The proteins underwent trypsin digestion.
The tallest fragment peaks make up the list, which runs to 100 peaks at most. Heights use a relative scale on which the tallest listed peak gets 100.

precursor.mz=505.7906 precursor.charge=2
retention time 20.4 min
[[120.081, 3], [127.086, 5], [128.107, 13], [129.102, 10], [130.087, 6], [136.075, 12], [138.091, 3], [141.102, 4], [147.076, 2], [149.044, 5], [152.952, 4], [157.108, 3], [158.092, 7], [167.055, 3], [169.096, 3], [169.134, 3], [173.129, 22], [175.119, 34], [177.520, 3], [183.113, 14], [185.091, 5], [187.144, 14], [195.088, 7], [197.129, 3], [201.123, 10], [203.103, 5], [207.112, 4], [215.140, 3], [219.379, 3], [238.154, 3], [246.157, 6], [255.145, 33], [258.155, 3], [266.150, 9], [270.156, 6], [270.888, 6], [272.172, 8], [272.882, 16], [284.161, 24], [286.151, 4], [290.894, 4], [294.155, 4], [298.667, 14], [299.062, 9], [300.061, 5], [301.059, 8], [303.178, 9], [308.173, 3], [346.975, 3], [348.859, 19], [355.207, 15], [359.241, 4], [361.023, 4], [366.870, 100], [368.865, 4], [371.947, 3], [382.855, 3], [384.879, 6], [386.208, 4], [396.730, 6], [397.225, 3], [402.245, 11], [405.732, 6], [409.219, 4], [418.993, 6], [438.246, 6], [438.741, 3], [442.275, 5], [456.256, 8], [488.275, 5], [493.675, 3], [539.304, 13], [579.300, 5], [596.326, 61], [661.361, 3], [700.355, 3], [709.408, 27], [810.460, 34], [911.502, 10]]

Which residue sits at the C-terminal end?
R, that is, arginine.

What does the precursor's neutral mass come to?
By the relation M = (m/z − 1.00728) × 2, M is 1009.567 Da.

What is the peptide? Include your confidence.
VTTLGHVQR
Estimated confidence: 0.99

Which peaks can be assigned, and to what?
175.119: y1+
303.178: y2+
402.245: y3+
539.304: y4+
270.156: y4++
596.326: y5+
298.667: y5++
709.408: y6+
355.207: y6++
810.460: y7+
405.732: y7++
911.502: y8+
456.256: y8++
201.123: b2+
157.108: y1-H2O+
158.092: y1-NH3+
286.151: y2-NH3+
579.300: y5-NH3+
396.730: y7-H2O++
183.113: b2-H2O+
284.161: b3-H2O+
173.129: a2+
185.091: internal-TT-H2O
187.144: internal-TL-CO
195.088: internal-GH
197.129: internal-TL-H2O
203.103: internal-TT
215.140: internal-TL
294.155: internal-GHV
308.173: internal-LGH
409.219: internal-TLGH

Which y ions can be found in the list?
y1, y2, y3, y4, y5, y6, y7 and y8.

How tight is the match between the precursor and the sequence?
The theoretical m/z is 505.7907, which gives an error of -0.2 ppm.